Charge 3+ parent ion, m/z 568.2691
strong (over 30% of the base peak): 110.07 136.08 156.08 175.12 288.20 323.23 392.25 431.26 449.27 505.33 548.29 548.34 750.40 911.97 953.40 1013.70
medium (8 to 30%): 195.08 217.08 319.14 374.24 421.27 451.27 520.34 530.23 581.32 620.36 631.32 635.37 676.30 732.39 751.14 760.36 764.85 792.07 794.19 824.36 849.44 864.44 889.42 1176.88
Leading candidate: [+304.2071]-GSVSDEEM[+15.9949]MELR, probability 95%
Precursor error: -1.1 ppm | Intensity explained: 42% | Cleavages seen: 8 of 11 | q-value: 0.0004 | Protein match: Plastin-2 (LCP1, P13796) | Location: 4-15
Assigned peaks: 175.12: y1 +R, 288.20: y2 +L, 548.29: y4 +ME, 824.36: y6 +EM[+15.9949], 953.40: y7 +E, 449.27: b2 +[+304.2071]-GS, 548.34: b3 +V, 635.37: b4 +S, 750.40: b5 +D, 631.32: y5-CH4SO, 760.36: y6-CH4SO, 431.26: b2-H2O, 732.39: b5-H2O, 421.27: a2, 520.34: a3

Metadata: The sample was sourced from Homo sapiens. Experimental condition: run type: fraction series; material: spinal cord tissue; extract: high-pH reversed-phase peptide fraction; fraction: 28. Protein digestion was performed with trypsin. The fragmentation method was HCD, and the measurements were made on Orbitrap Astral.